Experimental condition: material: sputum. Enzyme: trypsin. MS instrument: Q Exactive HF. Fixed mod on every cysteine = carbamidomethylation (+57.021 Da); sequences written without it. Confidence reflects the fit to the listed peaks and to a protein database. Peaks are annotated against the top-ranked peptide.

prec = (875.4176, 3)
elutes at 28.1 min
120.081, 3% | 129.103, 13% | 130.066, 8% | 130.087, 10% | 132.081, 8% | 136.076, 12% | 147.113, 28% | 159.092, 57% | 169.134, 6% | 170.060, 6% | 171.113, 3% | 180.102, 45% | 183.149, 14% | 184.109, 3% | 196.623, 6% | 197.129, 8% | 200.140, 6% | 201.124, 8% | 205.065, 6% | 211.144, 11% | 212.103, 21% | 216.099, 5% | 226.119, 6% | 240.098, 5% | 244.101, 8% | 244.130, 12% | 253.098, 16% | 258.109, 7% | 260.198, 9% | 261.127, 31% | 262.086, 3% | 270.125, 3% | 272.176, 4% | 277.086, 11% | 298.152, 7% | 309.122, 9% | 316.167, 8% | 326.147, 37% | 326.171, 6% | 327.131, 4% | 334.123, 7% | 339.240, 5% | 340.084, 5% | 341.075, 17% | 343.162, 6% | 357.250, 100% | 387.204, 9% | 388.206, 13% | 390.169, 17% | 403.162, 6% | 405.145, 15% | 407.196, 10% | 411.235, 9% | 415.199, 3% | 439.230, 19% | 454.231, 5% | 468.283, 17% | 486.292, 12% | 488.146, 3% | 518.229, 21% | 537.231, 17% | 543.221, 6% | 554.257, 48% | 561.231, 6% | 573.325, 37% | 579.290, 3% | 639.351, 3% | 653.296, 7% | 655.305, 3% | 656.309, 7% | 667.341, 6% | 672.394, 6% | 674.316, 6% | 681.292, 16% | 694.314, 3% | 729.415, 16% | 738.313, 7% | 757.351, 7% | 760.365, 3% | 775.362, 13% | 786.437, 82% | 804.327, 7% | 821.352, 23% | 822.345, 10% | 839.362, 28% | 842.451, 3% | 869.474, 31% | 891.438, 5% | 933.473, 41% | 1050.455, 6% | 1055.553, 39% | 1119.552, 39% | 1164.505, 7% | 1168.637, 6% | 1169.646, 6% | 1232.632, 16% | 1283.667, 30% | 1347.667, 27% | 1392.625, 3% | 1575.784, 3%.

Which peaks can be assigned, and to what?
y1-H2O = 129.103 | y1-NH3 = 130.087 | imm Y = 136.076 | y1 = 147.113 | imm W = 159.092 | internal PL-CO = 183.149 | internal PN-CO = 184.109 | b2-CH4SO = 197.129 | internal M(+15.99)G = 205.065 | internal PL = 211.144 | internal PN = 212.103 | internal GVS-H2O = 226.119 | internal EQ-H2O = 240.098 | internal GVS = 244.130 | internal EQ = 258.109 | y2 = 260.198 | b2 = 261.127 | internal M(+15.99)GG = 262.086 | internal M(+15.99)E = 277.086 | internal PNN = 326.147 | b3-CH4SO = 326.171 | internal WM(+15.99) = 334.123 | y3-H2O = 339.240 | internal NID = 343.162 | y3 = 357.250 | b3 = 390.169 | internal M(+15.99)EQ = 405.145 | internal DIW = 415.199 | internal PNNI = 439.230 | b4-CH4SO = 454.231 | y4-H2O = 468.283 | y4 = 486.292 | b4 = 518.229 | internal PNNID = 554.257 | y5 = 573.325 | a5 = 653.296 | internal PNNIDI = 667.341 | y6 = 672.394 | b6-CH4SO = 674.316 | b5 = 681.292 | y7 = 729.415 | b6 = 738.313 | b7-CH4SO = 775.362 | y8 = 786.437 | b7-H2O = 821.352 | b7 = 839.362 | y9-CH4SO = 869.474 | y9 = 933.473 | b9 = 1050.455 | y10-CH4SO = 1055.553 | y10 = 1119.552 | b10 = 1164.505 | y11-CH4SO = 1168.637 | y11-CH4SO M+1 = 1169.646 | y11 = 1232.632 | y12-CH4SO = 1283.667 | y12 = 1347.667 | b12 = 1392.625

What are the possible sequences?
LM(+15.99)EQYGTPNNIDIWM(+15.99)GGVSEPLK
Assignment confidence: confident

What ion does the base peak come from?
The m/z 357.250 peak is y3, meaning the last 3 residues (PLK), charge 1+.

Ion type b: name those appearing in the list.
b2, b3, b4, b5, b6, b7, b9, b10 and b12.